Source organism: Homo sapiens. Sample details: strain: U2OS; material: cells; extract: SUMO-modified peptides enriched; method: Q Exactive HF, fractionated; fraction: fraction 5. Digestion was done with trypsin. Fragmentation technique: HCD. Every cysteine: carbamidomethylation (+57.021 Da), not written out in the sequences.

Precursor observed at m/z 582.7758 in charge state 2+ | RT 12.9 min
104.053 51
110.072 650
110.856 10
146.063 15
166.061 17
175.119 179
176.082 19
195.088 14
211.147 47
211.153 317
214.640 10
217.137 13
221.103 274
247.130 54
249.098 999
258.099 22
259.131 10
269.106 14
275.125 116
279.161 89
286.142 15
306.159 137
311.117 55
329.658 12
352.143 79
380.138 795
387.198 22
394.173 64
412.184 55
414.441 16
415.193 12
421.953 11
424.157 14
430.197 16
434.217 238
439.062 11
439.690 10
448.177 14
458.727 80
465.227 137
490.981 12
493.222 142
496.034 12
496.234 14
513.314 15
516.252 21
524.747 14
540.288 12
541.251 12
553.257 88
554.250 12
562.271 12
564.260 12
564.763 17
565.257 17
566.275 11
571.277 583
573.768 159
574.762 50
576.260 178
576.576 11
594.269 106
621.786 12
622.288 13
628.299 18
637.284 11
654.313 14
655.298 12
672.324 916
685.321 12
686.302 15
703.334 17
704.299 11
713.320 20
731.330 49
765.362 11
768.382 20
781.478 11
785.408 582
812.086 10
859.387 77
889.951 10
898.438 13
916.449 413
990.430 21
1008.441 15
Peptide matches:
- (pyro)-QHMLTHQMR (99%)
Modified residues: cyclisation to pyroglutamate on the N-terminus | Calculated monoisotopic mass: 1163.5328 Da | Matched intensity: 82% | Backbone bonds with an ion: 7 of 8 | Protein: Sal-like protein 1 (SALL1, Q9NSC2) | Species: Homo sapiens | Residues whose order the peaks leave open: Q1-H2
Labelled peaks: y1 (175.119) | y2 (306.159) | y3 (434.217) | y4 (571.277) | y4 2+ (286.142) | y5 (672.324) | y6 (785.408) | y7 (916.449) | y7 2+ (458.727) | b2 (249.098) | b3 (380.138) | b4 (493.222) | b5 (594.269) | b6 (731.330) | b7 (859.387) | b7 2+ (430.197) | b8 (990.430) | y4-NH3 (554.250) | y5-H2O (654.313) | y5-NH3 (655.298) | y6-NH3 (768.382) | y7-H2O (898.438) | b5-H2O (576.260) | b6-H2O (713.320) | a2 (221.103) | a3 (352.143) | a4 (465.227) | a5 (566.275) | a6 (703.334) | parent-H2O 2+ (573.768) | internal HM (269.106) | Imm-M (104.053) | Imm-H (110.072)